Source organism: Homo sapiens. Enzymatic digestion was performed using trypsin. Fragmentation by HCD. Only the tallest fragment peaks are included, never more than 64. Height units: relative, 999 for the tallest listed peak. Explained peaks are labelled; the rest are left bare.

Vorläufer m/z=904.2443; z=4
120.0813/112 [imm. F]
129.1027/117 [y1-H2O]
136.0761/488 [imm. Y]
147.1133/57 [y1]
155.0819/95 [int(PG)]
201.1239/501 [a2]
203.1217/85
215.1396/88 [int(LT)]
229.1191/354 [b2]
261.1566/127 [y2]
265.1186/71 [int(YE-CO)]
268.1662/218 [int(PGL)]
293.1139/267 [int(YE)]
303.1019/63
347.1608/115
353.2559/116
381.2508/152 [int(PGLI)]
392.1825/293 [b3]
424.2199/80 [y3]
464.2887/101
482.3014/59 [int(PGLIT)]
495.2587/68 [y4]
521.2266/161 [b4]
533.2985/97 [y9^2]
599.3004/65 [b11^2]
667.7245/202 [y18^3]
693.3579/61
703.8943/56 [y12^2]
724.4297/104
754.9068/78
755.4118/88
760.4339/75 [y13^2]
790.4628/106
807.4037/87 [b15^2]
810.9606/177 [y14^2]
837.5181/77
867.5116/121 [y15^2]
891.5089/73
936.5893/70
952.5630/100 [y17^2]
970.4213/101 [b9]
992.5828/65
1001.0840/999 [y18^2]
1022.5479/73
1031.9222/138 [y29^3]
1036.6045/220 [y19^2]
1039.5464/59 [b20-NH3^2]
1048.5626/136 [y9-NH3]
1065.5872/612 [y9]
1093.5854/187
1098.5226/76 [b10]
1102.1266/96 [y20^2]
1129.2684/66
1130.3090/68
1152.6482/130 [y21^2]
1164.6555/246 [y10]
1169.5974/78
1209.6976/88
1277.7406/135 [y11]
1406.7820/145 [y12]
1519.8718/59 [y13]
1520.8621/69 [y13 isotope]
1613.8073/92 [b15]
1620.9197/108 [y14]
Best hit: DLYEPSHGAKVLTMAPGLITLEIVPFRVAAYNK (99%)
Mods: none
Chemical formula: C167H265N41O46S
Monoisotopic mass: 3612.9378 Da
Precursor mass error: +2.8 ppm
Cleavages seen: 22 of 32